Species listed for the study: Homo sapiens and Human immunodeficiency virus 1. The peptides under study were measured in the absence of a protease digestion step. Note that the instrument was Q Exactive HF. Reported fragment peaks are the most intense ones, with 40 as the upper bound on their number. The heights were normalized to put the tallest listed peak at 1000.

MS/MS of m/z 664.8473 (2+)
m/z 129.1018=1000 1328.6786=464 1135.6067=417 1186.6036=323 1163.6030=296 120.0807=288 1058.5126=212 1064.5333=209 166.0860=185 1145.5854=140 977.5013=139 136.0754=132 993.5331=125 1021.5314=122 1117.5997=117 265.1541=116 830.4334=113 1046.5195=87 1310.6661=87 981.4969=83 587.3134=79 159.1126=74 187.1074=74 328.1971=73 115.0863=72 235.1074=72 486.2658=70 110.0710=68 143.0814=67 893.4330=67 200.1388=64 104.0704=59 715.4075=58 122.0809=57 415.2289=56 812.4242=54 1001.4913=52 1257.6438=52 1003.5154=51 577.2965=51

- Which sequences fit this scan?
  AAKGSATKDFSVF, probability 0.99

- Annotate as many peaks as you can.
  115.09 is a2, 120.08 is F immonium, 143.08 is b2, 159.11 is int SV-CO, 166.09 is y1, 187.11 is int SV, 200.14 is int AK, 235.11 is int FS, 265.15 is y2, 328.20 is b4, 415.23 is b5, 486.27 is b6, 587.31 is b7, 715.41 is b8, 812.42 is b9-H2O, 830.43 is b9, 977.50 is b10, 1001.49 is y9, 1046.52 is b11-H2O, 1058.51 is y10, 1064.53 is b11, 1135.61 is a12, 1145.59 is b12-H2O, 1163.60 is b12, 1186.60 is y11, 1257.64 is y12, 1328.68 is precursor

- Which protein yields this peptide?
  Mitochondrial proton/calcium exchanger protein (LETM1, O95202, Homo sapiens), residues 277 to 289.

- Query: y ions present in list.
  y1, y2, y9, y10, y11 and y12.